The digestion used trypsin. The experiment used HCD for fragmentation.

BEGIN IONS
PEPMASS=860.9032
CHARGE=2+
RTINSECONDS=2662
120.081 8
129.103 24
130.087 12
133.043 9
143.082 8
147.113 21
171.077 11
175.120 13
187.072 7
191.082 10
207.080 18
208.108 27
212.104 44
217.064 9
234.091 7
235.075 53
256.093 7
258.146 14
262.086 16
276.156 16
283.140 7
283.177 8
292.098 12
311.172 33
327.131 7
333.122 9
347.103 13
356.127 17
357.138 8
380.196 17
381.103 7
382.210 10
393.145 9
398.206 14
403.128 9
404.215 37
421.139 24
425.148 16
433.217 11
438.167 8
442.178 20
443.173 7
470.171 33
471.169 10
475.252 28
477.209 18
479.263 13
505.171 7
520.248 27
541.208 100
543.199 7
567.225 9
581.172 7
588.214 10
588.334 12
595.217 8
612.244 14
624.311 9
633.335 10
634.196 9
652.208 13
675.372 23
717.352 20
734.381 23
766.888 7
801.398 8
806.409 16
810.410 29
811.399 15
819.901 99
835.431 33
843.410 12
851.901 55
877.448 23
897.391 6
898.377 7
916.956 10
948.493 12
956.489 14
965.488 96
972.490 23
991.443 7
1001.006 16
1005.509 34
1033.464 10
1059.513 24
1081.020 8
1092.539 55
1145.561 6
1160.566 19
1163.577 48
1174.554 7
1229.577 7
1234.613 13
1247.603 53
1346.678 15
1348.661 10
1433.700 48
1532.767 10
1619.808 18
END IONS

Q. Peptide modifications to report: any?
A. Yes, the peptide bears oxidation on M3.

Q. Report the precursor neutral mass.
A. That works out to 1719.792 Da: (m/z − 1.00728) × 2.

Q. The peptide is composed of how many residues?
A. 18 residues.

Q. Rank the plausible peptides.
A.
  QPM[Oxidation]NAASGAAMSLAGAEK | high, 99%

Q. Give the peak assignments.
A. y1 (147.113); y2 (276.156); y4 (404.215); y5 (475.252); y6 (588.334); y7 (675.372); y8 (806.409); y9 (877.448); y10 (948.493); y11 (1005.509); y12 (1092.539); y13 (1163.577); y14 (1234.613); y15 (1348.661); y1-H2O (129.103); y1-NH3 (130.087); y2-H2O (258.146); y13-H2O (1145.561); b2-H2O (208.108); b3-NH3 (356.127); b4-NH3 (470.171); b5-NH3 (541.208); b6-NH3 (612.244); b10-H2O (897.391); b10-NH3 (898.377); precursor-H2O++ (851.901); M[Oxidation]NA internal (333.122)